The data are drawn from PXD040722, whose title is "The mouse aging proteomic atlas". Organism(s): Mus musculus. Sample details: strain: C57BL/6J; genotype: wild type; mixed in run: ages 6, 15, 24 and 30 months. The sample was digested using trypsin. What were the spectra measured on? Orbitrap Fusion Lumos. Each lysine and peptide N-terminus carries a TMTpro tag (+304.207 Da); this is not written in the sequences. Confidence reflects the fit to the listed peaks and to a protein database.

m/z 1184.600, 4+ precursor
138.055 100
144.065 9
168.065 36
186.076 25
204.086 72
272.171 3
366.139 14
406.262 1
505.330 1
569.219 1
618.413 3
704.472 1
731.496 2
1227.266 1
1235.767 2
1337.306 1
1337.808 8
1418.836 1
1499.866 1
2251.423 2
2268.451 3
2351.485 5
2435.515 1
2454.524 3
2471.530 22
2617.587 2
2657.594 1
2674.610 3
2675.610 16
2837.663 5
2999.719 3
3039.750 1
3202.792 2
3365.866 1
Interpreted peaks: HexNAc fragment = 138.055 | HexNAc = 204.086 | HexNAc-2H2O = 168.065 | HexNAc-H2O = 186.076 | Y1 = 2471.530 | HexHexNAc = 366.139 | HexNAc fragment = 144.065 | Y2^2 = 1337.808 | y2 = 272.171 | Y0 = 2268.451 | Y2 = 2674.610 | b3 = 618.413 | Y1+Fuc = 2617.587 | b4 = 731.496 | Y3^2 = 1418.836 | b2 = 505.330 | b1 = 406.262 | y3 = 704.472 | Y4^2 = 1499.866
Best hit: TVLISKNVTKPR, glycosylated (about 2467 Da of glycan, composition uncertain) [90%]